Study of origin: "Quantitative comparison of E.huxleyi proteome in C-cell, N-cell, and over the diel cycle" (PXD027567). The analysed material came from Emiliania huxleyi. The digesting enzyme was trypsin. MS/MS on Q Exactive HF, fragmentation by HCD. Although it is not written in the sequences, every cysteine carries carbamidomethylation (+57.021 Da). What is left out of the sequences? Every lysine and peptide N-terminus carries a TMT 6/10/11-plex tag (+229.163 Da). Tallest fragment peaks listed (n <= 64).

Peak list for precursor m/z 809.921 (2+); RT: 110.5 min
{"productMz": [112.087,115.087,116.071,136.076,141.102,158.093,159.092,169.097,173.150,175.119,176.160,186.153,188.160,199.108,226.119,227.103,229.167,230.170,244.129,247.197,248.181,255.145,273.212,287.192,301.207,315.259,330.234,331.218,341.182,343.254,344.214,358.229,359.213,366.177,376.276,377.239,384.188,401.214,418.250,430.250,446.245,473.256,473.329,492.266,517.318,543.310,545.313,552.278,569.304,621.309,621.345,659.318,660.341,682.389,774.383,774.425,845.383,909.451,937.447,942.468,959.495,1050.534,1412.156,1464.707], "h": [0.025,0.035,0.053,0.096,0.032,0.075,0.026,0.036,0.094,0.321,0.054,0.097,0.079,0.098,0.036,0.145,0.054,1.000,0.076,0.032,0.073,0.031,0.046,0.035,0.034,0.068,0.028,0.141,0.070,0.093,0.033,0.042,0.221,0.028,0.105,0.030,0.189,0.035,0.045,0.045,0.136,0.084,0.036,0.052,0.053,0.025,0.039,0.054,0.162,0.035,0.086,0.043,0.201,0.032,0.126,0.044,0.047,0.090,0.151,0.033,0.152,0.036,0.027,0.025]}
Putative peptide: ESVDNYIPAPER
Confidence: confident, 99%
Modifications: only the fixed ones; Elemental formula: C68[13C]4H112N17[15N]O24; Theoretical neutral mass: 1617.8201 Da; Taxon: Emiliania huxleyi; Observed mass: 1617.827 Da; Specificity: one end was not made by the enzyme
Annotation: 175.119 [y1] | 401.214 [y3] | 569.304 [y5] | 682.389 [y6] | 959.495 [y8] | 359.213 [b1] | 446.245 [b2] | 545.313 [b3] | 660.341 [b4] | 774.383 [b5] | 937.447 [b6] | 1050.534 [b7] | 158.093 [y1-NH3] | 384.188 [y3-NH3] | 552.278 [y5-NH3] | 942.468 [y8-NH3] | 331.218 [a1] | 418.250 [a2] | 517.318 [a3] | 909.451 [a6] | 141.102 [internal-PA-CO] | 169.097 [internal-PA] | 199.108 [internal-PE-CO] | 227.103 [internal-PE] | 112.087 [imm. R-NH3] | 136.076 [imm. Y] | 230.170 [intact tag]